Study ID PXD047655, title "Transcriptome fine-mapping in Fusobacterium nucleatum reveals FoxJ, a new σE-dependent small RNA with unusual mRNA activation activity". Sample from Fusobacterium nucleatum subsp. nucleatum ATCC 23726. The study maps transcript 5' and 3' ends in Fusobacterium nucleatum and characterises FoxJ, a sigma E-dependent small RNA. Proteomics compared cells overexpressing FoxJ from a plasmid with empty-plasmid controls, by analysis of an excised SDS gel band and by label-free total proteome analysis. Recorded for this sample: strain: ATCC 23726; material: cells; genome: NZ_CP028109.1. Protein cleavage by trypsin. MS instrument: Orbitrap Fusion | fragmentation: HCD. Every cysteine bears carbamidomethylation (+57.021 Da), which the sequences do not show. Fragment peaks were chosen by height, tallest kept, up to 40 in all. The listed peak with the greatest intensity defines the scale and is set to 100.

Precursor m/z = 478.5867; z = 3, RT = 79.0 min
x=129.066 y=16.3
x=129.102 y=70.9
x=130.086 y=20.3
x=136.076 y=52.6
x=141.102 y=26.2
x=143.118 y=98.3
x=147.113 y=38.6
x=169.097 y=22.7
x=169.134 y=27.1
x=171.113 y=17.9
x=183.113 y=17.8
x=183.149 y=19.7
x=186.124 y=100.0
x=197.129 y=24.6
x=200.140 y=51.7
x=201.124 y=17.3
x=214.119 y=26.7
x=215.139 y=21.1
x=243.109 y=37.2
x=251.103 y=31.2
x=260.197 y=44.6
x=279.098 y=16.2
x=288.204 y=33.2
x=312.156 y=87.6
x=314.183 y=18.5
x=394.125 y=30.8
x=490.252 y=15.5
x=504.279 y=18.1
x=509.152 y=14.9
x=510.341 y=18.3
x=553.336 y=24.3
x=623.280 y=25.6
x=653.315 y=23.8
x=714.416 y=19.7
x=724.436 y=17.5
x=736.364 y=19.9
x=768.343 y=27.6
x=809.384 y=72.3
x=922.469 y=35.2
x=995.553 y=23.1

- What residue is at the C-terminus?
  Lysine (K)

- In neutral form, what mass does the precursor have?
  1432.738 Da, where the mass equals 3 times (m/z − 1.00728).

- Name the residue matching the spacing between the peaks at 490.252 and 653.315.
  Observed 163.063, residue mass 163.063, matched to tyrosine (Y).

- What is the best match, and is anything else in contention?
  KIPVDIDYDDLK (highly likely)

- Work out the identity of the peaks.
  129.102,y1-H2O
130.086,y1-NH3
136.076,immonium Y
147.113,y1
260.197,y2
490.252,y4
553.336,b5
653.315,y5
768.343,y6

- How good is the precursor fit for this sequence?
  The m/z calculates to 478.5889, so the error is -4.7 ppm.

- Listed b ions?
  b5.